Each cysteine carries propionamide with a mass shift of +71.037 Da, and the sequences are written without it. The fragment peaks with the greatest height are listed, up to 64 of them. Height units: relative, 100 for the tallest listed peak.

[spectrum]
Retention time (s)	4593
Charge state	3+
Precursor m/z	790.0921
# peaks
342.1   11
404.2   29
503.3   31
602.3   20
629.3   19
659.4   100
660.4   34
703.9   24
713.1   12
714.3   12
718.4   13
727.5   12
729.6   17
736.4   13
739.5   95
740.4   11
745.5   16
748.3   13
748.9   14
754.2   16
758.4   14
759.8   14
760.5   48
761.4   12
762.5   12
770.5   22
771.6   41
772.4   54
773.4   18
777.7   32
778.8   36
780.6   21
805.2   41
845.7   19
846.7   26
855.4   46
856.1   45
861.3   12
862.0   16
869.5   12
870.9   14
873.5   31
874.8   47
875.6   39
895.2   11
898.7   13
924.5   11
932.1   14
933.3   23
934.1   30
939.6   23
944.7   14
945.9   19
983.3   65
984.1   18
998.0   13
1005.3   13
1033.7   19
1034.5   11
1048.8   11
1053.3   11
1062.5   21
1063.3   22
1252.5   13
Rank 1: LLDMGVESFFLATALTGVVTQR
Estimated probability: 0.99
Modified residues: none; Calculated mass: 2367.2508 Da; Precursor error: +1.5 ppm; Matched intensity: 48%; Cleavages seen: 12 of 21; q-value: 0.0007; Neutral mass: 2367.254 Da; Stretches of unproven order: L1-D3, M4-V6, F9-T13, Q21-R22
Assignments:
- 342.1: b3
- 404.2: y3
- 503.3: y4
- 602.3: y5
- 629.3: b6
- 659.4: y6
- 660.4: y6 iso1
- 703.9: b13-H2O²⁺
- 713.1: b13²⁺
- 739.5: b14-H2O²⁺
- 748.3: b14²⁺
- 758.4: b7
- 760.5: y7
- 761.4: y7 iso1
- 762.5: y14²⁺
- 805.2: b15²⁺
- 846.7: b16-H2O²⁺
- 855.4: b16²⁺
- 873.5: y8
- 924.5: b18-H2O²⁺
- 939.6: y18-H2O²⁺
- 944.7: y9
- 983.3: b19²⁺
- 1033.7: b20²⁺

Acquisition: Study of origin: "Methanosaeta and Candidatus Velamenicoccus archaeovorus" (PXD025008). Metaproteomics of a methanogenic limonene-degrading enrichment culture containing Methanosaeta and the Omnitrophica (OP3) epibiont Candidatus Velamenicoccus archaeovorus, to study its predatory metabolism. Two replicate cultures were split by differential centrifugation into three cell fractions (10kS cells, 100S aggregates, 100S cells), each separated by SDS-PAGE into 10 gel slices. Experimental condition: run type: fraction series; organism: Methanosaeta and Candidatus Velamenicoccus archaeovorus (enrichment culture); material: cells; medium: methanogenic medium with limonene as carbon source; extract: 10 000 S pellet (10kS cells); fraction: gel slice 02. Cleaved with trypsin. Instrument: LTQ Orbitrap Velos; fragmentation: CID. Fragment m/z values are accurate only to about 0.5.